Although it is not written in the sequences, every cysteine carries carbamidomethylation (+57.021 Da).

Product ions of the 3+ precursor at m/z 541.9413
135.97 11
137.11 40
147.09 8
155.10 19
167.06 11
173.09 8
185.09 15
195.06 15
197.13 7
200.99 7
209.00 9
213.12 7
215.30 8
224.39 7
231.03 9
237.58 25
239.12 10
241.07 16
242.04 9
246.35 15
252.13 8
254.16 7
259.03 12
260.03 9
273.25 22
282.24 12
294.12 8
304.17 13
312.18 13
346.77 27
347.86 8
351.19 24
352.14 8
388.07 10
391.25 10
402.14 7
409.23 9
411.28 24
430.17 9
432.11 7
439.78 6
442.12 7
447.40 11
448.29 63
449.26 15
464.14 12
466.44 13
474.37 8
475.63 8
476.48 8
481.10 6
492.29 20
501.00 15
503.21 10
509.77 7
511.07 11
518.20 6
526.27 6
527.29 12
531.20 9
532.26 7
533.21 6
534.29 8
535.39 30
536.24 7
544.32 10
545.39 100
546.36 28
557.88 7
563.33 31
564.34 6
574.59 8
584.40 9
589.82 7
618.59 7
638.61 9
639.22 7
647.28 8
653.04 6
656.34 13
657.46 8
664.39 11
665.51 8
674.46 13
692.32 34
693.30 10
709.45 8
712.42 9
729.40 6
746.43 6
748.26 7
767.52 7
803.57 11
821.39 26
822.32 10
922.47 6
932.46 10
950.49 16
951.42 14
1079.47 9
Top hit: R[Label:13C(6)15N(4)]HTSAEEEEPPPVK[Label:13C(6)15N(2)], 0.99
Elemental formula: C56[13C]12H108N14[15N]6O25 | Precursor mass error: +0.1 ppm | Intensity explained: 50% | Order taken from the database: T3-S4
Peaks accounted for: y1-18 at 137.11, y1 at 155.10, y2 at 254.16, y5^2 or b5-18^2 at 273.25, b5^2 at 282.24, b2 at 304.17, b6^2 at 346.77, y3 at 351.19, y3 13C at 352.14, b7^2 at 411.28, y4 at 448.29, y4 13C at 449.26, b8^2 at 475.63, b4 at 492.29, y9^2 or b9-18^2 at 531.20, y5 at 545.39, y5 13C at 546.36, b5 at 563.33, b5 13C at 564.34, y6-18 at 656.34, a6 at 664.39, y6 at 674.46, b6 at 692.32, b6 13C at 693.30, y13^2 at 729.40, y7 at 803.57, b7 at 821.39, b7 13C at 822.32, y8 at 932.46, b8 at 950.49, b9 at 1079.47

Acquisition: The biological source of the sample is Homo sapiens. Run on Orbitrap Fusion. Fragments were measured at unit resolution, so match them within 0.5 m/z.